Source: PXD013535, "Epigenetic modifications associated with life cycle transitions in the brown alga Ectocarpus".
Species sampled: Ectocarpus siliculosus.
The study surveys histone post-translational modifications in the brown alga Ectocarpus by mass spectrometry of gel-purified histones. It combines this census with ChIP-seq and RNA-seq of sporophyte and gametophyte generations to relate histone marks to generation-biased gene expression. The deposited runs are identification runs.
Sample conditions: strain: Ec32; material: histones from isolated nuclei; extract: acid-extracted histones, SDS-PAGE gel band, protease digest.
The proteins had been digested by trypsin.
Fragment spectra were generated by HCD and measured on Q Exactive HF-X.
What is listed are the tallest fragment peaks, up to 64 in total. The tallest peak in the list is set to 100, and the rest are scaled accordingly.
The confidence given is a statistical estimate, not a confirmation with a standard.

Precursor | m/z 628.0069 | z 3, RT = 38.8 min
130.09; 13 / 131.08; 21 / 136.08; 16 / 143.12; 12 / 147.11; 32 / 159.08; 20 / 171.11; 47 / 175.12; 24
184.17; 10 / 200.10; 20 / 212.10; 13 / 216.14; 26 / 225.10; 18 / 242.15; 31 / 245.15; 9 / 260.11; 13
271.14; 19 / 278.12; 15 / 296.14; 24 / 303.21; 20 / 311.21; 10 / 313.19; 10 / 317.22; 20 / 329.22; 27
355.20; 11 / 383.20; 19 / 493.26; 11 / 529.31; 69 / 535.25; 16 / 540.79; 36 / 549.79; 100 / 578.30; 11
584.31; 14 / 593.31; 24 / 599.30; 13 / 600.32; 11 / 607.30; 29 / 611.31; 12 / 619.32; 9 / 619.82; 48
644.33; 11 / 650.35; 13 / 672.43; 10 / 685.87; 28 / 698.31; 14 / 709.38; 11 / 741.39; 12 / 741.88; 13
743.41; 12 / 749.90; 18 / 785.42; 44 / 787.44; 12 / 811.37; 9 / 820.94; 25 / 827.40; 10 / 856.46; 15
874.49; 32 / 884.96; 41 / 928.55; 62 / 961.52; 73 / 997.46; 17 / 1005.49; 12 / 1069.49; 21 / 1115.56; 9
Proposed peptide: LGAAAQAALDEKVDPEKR - 99%
PTMs: none
Error: +1.7 ppm
Matched intensity: 34%
Backbone bonds with an ion: 13 of 17
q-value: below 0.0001
Neutral mass: 1880.999 Da
Interpreted peaks: 529.31 y4, 171.11 b2, 785.42 y14 2+, 884.96 y17 2+, 242.15 b3, 685.87 y12 2+, 820.94 y15 2+, 175.12 y1, 303.21 y2, 200.10 int(GAA), 271.14 int(AAQ), 749.90 y13 2+, 856.46 y16 2+, 650.35 y11 2+, 741.39 y13-NH3 2+, 143.12 a2, 743.41 y6, 644.33 y5, 313.19 b4, 1115.56 y9
Further peaks fit a co-eluting peptide: ASHSSDILEGIK [z=2] - 147.11 y1, 159.08 b2, 296.14 b3, 317.22 y3, 672.43 y6, 698.31 b7, 874.49 y8, 961.52 y9, 997.46 b10